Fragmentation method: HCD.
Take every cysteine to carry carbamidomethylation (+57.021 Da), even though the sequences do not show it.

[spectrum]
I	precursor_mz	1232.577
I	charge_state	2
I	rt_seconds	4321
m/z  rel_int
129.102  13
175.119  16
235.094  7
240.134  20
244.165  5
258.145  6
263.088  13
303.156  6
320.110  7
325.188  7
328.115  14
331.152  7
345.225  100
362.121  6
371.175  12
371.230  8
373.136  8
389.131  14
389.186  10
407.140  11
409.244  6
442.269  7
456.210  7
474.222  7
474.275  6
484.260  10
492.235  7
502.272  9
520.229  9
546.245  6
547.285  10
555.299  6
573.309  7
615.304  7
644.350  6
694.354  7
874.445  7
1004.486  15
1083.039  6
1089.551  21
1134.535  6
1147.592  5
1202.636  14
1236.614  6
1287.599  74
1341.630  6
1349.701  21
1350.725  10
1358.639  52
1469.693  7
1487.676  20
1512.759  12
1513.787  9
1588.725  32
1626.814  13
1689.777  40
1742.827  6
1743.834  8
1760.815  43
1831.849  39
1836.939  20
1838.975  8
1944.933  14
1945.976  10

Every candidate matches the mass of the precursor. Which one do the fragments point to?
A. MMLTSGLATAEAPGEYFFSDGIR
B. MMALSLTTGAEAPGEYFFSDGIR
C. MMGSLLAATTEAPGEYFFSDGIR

(C)
The b and y ions that match come to 9 for A, 9 for B and 17 for C.

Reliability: 99%
Matched peaks: 175.119 -> y1, 235.094 -> a2, 240.134 -> internal GSL-H2O, 258.145 -> internal GSL, 263.088 -> b2, 320.110 -> b3, 345.225 -> y3, 371.230 -> internal GSLL, 389.131 -> b4-H2O, 389.186 -> internal MGSL, 407.140 -> b4, 520.229 -> b5, 547.285 -> y5, 615.304 -> b6-H2O, 694.354 -> y6, 1004.486 -> y8, 1287.599 -> y11, 1358.639 -> y12, 1487.676 -> y13, 1588.725 -> y14, 1689.777 -> y15, 1760.815 -> y16, 1831.849 -> y17, 1944.933 -> y18